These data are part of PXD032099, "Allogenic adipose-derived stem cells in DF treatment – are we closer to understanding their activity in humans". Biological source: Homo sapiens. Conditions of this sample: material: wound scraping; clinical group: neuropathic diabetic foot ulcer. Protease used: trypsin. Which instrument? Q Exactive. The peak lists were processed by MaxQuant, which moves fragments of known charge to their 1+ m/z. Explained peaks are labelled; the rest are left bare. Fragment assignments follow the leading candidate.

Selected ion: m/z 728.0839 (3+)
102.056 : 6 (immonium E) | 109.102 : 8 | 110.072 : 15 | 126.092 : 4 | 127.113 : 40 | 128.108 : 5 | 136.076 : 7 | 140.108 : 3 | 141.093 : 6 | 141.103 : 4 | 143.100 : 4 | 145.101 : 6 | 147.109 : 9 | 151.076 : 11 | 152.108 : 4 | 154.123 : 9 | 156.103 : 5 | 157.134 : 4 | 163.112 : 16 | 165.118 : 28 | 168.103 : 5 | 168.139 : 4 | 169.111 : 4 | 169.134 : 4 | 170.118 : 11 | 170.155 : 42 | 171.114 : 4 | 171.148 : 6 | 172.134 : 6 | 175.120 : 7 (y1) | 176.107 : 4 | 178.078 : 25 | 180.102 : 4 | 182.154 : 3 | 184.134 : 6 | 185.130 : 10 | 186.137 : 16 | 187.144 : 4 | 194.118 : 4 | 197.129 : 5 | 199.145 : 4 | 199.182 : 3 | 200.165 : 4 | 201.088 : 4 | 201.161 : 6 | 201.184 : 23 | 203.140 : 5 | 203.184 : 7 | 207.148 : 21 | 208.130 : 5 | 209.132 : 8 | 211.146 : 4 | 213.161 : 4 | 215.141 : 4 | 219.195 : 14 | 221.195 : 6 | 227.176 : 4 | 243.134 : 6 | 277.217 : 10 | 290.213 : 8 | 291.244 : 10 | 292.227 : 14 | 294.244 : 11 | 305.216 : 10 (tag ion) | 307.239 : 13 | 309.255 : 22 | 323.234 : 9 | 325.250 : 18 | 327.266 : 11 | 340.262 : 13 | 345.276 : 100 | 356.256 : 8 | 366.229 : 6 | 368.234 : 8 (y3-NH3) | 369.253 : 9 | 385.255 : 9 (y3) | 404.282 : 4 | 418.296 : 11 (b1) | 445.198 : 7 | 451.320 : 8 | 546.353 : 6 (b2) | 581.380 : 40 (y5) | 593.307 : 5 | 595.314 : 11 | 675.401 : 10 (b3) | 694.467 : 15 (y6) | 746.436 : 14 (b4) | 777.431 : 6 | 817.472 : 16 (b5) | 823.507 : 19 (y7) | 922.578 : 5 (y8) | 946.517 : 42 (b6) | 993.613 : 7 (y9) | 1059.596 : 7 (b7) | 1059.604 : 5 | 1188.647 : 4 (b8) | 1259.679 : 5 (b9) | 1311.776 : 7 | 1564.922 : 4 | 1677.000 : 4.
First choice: [+304.2054]-LQEAAELEAVELPVPIR as its M+1 isotope
Chance of being right: 99%
Mods: an iTRAQ 8-plex tag on the N-terminus | Intensity explained: 23% | Backbone bonds with an ion: 14 of 16 | From protein: Band 3 anion transport protein (SLC4A1, P02730) | Residues: 247-263 | Measured neutral mass: 2181.230 Da (M+1 peak)